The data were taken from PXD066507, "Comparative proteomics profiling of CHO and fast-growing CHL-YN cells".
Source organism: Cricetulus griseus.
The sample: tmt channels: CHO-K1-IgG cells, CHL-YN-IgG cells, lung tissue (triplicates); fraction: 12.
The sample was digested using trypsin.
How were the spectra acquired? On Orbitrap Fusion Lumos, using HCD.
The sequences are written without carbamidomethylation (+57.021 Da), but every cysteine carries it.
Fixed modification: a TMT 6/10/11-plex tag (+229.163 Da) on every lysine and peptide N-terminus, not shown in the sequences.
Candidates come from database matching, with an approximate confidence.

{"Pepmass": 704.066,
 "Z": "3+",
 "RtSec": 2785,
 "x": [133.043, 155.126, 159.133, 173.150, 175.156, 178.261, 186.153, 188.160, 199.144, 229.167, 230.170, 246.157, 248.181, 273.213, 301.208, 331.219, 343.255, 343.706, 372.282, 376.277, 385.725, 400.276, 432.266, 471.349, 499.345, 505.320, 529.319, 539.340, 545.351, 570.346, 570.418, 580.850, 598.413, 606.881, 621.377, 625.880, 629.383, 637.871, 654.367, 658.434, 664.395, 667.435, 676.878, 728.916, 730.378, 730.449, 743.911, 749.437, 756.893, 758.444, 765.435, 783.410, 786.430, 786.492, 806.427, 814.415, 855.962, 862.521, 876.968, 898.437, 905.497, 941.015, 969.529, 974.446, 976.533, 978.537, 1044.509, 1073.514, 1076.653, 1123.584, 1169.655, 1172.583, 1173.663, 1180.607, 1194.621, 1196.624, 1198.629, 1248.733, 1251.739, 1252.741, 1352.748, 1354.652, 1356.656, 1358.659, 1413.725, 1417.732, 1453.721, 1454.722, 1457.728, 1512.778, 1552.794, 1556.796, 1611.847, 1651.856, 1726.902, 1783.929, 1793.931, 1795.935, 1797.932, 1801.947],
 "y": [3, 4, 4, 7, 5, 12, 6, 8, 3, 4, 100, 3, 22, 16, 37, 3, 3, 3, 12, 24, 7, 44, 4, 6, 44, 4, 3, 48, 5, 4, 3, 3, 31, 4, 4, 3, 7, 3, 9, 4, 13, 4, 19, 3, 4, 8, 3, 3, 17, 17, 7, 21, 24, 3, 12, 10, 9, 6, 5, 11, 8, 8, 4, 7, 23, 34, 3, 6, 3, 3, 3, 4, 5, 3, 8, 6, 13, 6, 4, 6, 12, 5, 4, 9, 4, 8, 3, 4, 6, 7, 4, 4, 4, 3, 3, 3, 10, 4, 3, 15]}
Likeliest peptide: AVVVCPKDEDYK
Estimated confidence: high
Share of listed intensity explained: 59%
Backbone bonds with an ion: 10 of 11
Precursor neutral mass: 2109.176 Da
Marked peaks: 230.170 -> tag ion; 539.340 -> y2; 400.276 -> b2; 499.345 -> b3; 301.208 -> b1; 598.413 -> b4; 786.430 -> b10++; 376.277 -> y1; 783.410 -> y4; 676.878 -> y7++; 756.893 -> y8++; 758.444 -> b5; 273.213 -> a1; 664.395 -> b8++; 1352.748 -> y7; 806.427 -> y9++; 372.282 -> a2; 898.437 -> y5; 814.415 -> internal PKDED; 855.962 -> y10++; 654.367 -> y3; 905.497 -> y11++; 730.449 -> a5; 1512.778 -> y8; 471.349 -> a3; 730.378 -> internal CPKD; 1611.847 -> y9; 606.881 -> b7++; 570.346 -> internal PKD; 728.916 -> b9++; 570.418 -> a4; 133.043 -> immonium C(cam); 199.144 -> internal VV